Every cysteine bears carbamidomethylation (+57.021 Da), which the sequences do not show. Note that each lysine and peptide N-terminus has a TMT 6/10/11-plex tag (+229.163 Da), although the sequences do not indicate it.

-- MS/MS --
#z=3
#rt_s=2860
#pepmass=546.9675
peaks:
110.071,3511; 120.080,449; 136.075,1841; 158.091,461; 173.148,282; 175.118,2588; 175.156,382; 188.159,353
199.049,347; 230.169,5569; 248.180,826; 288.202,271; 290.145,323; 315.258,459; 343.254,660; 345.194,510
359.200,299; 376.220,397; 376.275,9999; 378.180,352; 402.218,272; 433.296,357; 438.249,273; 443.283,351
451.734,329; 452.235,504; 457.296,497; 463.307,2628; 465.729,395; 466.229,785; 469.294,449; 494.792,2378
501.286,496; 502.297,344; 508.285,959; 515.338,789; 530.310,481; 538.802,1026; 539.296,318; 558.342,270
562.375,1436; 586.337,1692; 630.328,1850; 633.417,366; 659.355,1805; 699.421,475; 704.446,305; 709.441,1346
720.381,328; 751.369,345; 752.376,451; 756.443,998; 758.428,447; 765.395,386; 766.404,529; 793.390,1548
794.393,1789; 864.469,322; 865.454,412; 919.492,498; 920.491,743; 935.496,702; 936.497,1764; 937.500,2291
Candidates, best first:
1. DGVEYHFVSK, 99%
Chemical formula: C70[13C]8H117N15[15N]2O21; Calculated monoisotopic mass: 1637.8819 Da; Error: -0.8 ppm; Backbone bonds with an ion: 9 of 9; Measured neutral mass: 1637.881 Da
Marked peaks: 110.071: immonium H, 120.080: immonium F, 136.075: immonium Y, 230.169: tag ion, 345.194: b1, 376.275: y1, 402.218: b2, 463.307: y2, 465.729: b6²⁺, 501.286: b3, 562.375: y3, 630.328: b4, 709.441: y4, 765.395: a5, 793.390: b5

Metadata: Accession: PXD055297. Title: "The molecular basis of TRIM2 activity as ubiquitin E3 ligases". Species listed for the study: Homo sapiens and Mus musculus. Conditions of this sample: method: TMT isobaric labelling, high pH reversed-phase fractionation, nanoLC-MS/MS DDA; fraction: fraction 11. The protease here was trypsin. Method used for fragmentation: HCD.